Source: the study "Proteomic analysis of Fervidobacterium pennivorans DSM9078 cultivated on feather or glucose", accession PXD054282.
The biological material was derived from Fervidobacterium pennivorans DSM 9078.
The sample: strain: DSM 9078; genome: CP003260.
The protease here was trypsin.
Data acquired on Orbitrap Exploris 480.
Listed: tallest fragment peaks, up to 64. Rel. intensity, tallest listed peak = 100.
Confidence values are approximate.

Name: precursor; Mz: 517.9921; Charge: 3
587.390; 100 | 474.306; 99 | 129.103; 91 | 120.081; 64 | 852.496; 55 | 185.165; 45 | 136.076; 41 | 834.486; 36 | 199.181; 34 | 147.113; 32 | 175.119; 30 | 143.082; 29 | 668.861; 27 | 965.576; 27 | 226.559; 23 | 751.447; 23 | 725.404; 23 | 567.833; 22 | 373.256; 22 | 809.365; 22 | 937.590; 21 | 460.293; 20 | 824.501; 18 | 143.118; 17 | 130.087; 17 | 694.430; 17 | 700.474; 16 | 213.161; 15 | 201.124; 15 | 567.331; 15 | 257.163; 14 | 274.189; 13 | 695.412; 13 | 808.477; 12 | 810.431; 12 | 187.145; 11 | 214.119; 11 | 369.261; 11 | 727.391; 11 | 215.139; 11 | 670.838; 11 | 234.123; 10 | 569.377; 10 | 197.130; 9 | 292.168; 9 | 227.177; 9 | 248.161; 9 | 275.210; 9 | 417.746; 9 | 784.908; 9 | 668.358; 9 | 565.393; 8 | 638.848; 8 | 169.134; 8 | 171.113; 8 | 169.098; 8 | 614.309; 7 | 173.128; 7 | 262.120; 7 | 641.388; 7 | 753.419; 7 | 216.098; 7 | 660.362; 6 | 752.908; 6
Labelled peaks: 175.119 -> y1+; 274.189 -> y2+; 373.256 -> y3+; 474.306 -> y4+; 587.390 -> y5+; 700.474 -> y6+; 213.161 -> b2+; 369.261 -> b3+; 694.430 -> b6+; 751.447 -> b7+; 852.496 -> b8+; 965.576 -> b9+; 257.163 -> y2-NH3+; 569.377 -> y5-H2O+; 834.486 -> b8-H2O+; 417.746 -> b8-H2O++; 185.165 -> a2+; 824.501 -> a8+; 937.590 -> a9+; 169.134 -> internal-PV-CO; 173.128 -> internal-TV-CO; 187.145 -> internal-TI-CO; 197.130 -> internal-PV; 199.181 -> internal-IL-CO; 201.124 -> internal-TV; 215.139 -> internal-TI; 227.177 -> internal-IL
Candidate peptides: {"VLRPVEGTILTVVR": "99%"}
Modifications: none
Precursor mass error: +2.4 ppm
Backbone bonds with an ion: 10 of 13
Cleavage: one end was not made by the enzyme
Order not shown by the fragments: V1-L2, P4-E6